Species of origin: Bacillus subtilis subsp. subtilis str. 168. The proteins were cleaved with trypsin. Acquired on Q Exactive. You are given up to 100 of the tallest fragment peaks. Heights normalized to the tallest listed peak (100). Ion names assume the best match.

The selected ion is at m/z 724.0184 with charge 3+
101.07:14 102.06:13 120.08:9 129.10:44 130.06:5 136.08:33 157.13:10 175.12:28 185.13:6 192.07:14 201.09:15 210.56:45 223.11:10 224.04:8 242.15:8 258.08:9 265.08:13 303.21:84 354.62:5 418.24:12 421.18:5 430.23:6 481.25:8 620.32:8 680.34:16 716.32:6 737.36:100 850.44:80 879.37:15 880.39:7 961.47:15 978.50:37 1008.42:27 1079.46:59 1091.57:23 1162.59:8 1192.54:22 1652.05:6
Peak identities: y6 (737.36), y2 (303.21), y7 (850.44), b10 (1079.46), y8 (978.50), immonium Y (136.08), y1 (175.12), b9 (1008.42), y9 (1091.57), b11 (1192.54), y5 (680.34), int. AE (201.09), y8-NH3 (961.47), b8 (879.37), immonium Q (101.07), immonium E (102.06), y3 (418.24), int. AI-CO (157.13), immonium F (120.08), y8-NH3++ (481.25), int. IQ (242.15), b7 (716.32), int. AI (185.13), b4 (430.23)
Top hit: KTAENDGYEAIQLGFDDKR
Chance of being right: 99%
PTMs: none; Calculated mass: 2169.0338 Da; Precursor error: -0.2 ppm; Share of listed intensity explained: 78%; Backbone bonds with an ion: 12 of 18; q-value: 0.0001; Measured neutral mass: 2169.033 Da; Residues the ladder does not order: K1-E4, N5-G7, F15-D16